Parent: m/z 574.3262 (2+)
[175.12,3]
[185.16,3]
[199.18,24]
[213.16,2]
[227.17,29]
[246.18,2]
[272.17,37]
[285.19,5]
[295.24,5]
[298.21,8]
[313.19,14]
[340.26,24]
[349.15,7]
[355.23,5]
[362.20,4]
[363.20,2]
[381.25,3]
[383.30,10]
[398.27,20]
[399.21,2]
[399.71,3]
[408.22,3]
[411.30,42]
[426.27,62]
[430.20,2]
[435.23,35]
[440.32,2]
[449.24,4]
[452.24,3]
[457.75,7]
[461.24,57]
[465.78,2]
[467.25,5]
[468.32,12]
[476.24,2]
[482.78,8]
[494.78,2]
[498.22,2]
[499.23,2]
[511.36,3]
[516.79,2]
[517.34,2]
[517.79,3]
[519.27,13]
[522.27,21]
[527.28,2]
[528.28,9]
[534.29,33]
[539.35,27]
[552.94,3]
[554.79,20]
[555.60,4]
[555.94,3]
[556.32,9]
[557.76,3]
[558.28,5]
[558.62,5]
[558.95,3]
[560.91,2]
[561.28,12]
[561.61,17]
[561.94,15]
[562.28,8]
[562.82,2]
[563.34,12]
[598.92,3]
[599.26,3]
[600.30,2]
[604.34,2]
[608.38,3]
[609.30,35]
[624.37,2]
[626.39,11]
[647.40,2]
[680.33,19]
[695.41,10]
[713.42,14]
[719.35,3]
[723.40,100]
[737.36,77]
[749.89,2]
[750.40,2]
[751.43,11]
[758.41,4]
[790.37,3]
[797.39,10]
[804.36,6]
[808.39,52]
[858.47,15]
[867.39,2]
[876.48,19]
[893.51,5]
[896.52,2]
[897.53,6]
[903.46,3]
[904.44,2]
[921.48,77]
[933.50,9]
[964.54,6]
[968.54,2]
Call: IIIAGASSYPR, 0.99
Mods: none
Formula: C52H86N14O15
Monoisotopic mass: 1146.6397 Da
Intensity explained: 57%
Backbone bonds with an ion: 10 of 10
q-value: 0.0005
Ions assigned:
175.12 y1
199.18 a2
227.17 b2
272.17 y2
298.21 internal IIA
313.19 internal IAGA
340.26 b3
355.23 internal IIAG
383.30 a4
411.30 b4
435.23 y3
440.32 a5
452.24 y9-H2O++
461.24 y9++
468.32 b5
511.36 a6
517.79 y10++
522.27 y4
539.35 b6
608.38 b7-H2O
609.30 y5
626.39 b7
680.33 y6
695.41 b8-H2O
713.42 b8
719.35 y7-H2O
737.36 y7
808.39 y8
858.47 b9-H2O
876.48 b9
903.46 y9-H2O
904.44 y9-NH3
921.48 y9

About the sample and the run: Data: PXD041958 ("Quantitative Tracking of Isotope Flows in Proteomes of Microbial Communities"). Experimental condition: organism: acid mine drainage microbial community; material: biofilm; time: time point 0; setting: laboratory bioreactor, 40 °C, aerobic. The digesting enzyme was trypsin. Mass spectrometer: LTQ Orbitrap Velos. Fragmentation method: CID.